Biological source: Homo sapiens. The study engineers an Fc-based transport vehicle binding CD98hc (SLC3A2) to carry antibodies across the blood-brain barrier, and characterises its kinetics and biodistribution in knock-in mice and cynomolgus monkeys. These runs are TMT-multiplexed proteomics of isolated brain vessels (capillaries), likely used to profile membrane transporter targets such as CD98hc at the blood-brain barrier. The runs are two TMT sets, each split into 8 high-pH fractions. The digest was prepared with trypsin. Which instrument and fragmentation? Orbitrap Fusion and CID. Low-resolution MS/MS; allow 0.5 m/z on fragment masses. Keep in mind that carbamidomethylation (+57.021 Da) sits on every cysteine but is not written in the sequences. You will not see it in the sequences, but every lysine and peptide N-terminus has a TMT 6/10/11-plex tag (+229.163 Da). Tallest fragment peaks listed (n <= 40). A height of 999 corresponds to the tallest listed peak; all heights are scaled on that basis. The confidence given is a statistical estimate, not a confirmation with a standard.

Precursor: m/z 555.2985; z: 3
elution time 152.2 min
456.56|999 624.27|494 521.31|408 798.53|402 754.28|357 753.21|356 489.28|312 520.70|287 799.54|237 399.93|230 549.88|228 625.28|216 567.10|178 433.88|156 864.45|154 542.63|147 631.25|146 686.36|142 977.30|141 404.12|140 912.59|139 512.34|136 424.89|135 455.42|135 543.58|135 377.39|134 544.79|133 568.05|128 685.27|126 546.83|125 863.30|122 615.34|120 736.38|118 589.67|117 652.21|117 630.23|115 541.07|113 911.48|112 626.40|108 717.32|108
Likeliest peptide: ILDNLLEGYDNR
Posterior probability: 99%
Modified residues: only the fixed ones
Calculated monoisotopic mass: 1662.8780 Da
Mass error: -2.6 ppm
Share of listed intensity explained: 48%
Organism: Homo sapiens
Residues the ladder does not order: I1-N4, D10-R12
Annotated peaks: 377.39: y6++, 404.12: y3, 433.88: y7++, 456.56: b6++, 521.31: b7++, 567.10: y4, 624.27: y5, 625.28: y5 isotope, 685.27: b4, 753.21: y6, 798.53: b5, 799.54: b5 isotope, 911.48: b6